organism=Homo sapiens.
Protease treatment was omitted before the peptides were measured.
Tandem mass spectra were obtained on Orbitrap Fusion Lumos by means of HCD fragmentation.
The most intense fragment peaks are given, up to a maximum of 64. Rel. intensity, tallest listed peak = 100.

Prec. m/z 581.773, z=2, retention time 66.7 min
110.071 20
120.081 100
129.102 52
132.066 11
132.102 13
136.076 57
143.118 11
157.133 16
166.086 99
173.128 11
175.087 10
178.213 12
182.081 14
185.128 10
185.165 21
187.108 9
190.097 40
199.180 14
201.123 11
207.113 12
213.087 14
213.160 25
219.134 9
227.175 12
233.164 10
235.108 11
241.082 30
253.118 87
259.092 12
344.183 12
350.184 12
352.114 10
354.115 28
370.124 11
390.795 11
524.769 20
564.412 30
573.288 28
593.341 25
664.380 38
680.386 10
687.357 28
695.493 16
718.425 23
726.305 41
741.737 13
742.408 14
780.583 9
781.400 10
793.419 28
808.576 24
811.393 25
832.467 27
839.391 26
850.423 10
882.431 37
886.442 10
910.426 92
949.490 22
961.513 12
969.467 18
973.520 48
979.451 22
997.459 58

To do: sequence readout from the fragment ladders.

The precursor, m/z 581.773 with charge state 2+, has neutral mass 1161.531 Da.

Series: y; read from: C-terminus; start: water plus a proton (19.018):
y1 166.086: +147.068 = F
y2 253.118: +87.032 = S
y? 593.341: +340.223 = unidentified residues
y? 664.380: +71.039 = A
y? 793.419: +129.039 = E
What is left from the last y ion to MH+: 369.12 = unidentified residues

The b ions, taken from the N-terminus, build up from a proton (1.007):
b2 241.082: +240.075 = tentatively C + H, order unknown
b3 370.124: +129.042 = E
b? 726.305: +356.181 = unidentified residues
b? 839.391: +113.086 = L/I
b? 910.426: +71.035 = A
b? 997.459: +87.033 = S
MH+ minus water minus the last b ion: 147.07 = F

Given the precursor mass, the b ion at 726.305 and the y ion at 593.341 break bonds that are 156.10 apart: R

Reading, N- to C-terminus: [240.075]EEARLASF (unresolved stretches are given as masses). Read L as L or I.

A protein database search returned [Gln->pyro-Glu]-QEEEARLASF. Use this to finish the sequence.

Gap 240.075 -> [Gln->pyro-Glu]-QE (240.075)
Total: 1161.530 Da calculated, 1161.531 Da from the precursor.

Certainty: near certain
Labelled peaks:
120.081  imm. F
157.133  internal-LA-CO
166.086  y1
185.128  internal-LA
213.087  a2
235.108  y2-H2O
241.082  b2
253.118  y2
259.092  internal-EE
352.114  b3-H2O
370.124  b3
593.341  y5
664.380  y6
726.305  b6
793.419  y7
811.393  a7
839.391  b7
882.431  a8
910.426  b8
969.467  a9
979.451  b9-H2O
997.459  b9